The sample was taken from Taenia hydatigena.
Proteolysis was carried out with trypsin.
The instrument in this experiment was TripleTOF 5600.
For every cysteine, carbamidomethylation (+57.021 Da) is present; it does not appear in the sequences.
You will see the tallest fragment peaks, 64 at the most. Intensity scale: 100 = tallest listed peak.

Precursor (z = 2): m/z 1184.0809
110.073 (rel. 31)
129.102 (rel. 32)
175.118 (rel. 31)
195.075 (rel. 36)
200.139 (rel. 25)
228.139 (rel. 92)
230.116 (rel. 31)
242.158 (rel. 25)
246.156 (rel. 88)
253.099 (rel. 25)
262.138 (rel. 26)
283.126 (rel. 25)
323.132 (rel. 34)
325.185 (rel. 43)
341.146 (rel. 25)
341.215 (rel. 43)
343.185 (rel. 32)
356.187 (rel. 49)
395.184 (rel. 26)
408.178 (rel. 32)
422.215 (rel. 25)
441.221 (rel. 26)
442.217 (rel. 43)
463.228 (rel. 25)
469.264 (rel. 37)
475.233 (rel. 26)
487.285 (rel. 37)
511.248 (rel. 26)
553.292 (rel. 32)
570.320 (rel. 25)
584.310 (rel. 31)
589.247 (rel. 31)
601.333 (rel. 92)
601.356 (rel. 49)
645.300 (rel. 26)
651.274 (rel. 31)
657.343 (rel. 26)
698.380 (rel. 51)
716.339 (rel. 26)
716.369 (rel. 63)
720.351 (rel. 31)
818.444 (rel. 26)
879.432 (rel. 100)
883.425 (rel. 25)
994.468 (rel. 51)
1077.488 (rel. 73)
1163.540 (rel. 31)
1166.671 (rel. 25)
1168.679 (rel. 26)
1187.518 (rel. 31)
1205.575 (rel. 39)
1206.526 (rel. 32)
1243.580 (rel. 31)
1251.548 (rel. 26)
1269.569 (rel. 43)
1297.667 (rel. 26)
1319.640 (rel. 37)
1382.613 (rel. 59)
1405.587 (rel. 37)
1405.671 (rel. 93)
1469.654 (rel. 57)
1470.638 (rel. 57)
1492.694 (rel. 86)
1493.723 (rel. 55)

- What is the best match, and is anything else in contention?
  - LNLQTQLSSLQM(+15.99)DYDNLQAR	high, 99%

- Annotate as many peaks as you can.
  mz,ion
175.118,y1
200.139,a2
228.139,b2
246.156,y2
341.215,b3
553.292,b5-NH3
570.320,b5
584.310,y5-NH3
601.333,y5
698.380,b6
716.369,y6
879.432,y7
994.468,y8
1077.488,y9-CH4SO
1251.548,y10-H2O
1269.569,y10
1382.613,y11
1405.671,y12-CH4SO
1469.654,y12
1492.694,y13-CH4SO